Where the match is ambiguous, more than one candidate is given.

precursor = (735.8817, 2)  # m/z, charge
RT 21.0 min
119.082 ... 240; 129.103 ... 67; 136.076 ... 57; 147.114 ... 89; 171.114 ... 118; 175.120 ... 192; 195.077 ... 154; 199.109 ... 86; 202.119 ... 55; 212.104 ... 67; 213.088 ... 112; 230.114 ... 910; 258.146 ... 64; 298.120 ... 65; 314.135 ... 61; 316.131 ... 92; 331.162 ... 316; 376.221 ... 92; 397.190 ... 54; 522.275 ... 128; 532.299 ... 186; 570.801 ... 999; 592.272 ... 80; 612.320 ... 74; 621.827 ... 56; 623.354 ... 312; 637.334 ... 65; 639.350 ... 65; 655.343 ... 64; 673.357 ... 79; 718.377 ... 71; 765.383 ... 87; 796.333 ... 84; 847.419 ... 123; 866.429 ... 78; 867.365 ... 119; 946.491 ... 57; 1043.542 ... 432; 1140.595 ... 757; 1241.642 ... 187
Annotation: y(1) at 147.114, y(3) at 376.221, y(6) at 718.377, y(7) at 847.419, y(8) at 946.491, y(9) at 1043.542, y(9)++ at 522.275, y(10) at 1140.595, y(10)++ at 570.801, y(11) at 1241.642, b(2) at 230.114, b(3) at 331.162, y(1)-H2O at 129.103, y(2)-NH3 at 258.146, y(11)-H2O++ at 612.320, b(2)-H2O at 212.104, b(2)-NH3 at 213.088, b(3)-NH3 at 314.135, a(2) at 202.119, int TP-CO at 171.114, int TP at 199.109
Assignment: TQTPPVEENVTQK
P(correct): 0.99
Mods: none | Elemental formula: C62H103N17O24 | Monoisotopic mass: 1469.7362 Da | Precursor mass error: +8.6 ppm | Matched intensity: 70% | Source protein: tRNA N(3)-cytidine methyltransferase METTL2B (METTL2B, Q6P1Q9) | Residues: 152-164 | Observed mass: 1469.749 Da | Order not shown by the fragments: T1-Q2, E8-V10, T11-Q12

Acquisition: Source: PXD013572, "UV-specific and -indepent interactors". The sample under study is from Homo sapiens. Recorded for this sample: strain: U2OS Flp-In/T-REx; material: cells, chromatin-enriched fraction; treatment: UV-C irradiation; dose: 20 J/m2; time: 1 h after UV; medium: DMEM with 10% fetal bovine serum. Digestion: trypsin. Fragmentation: HCD; instrument: Q Exactive.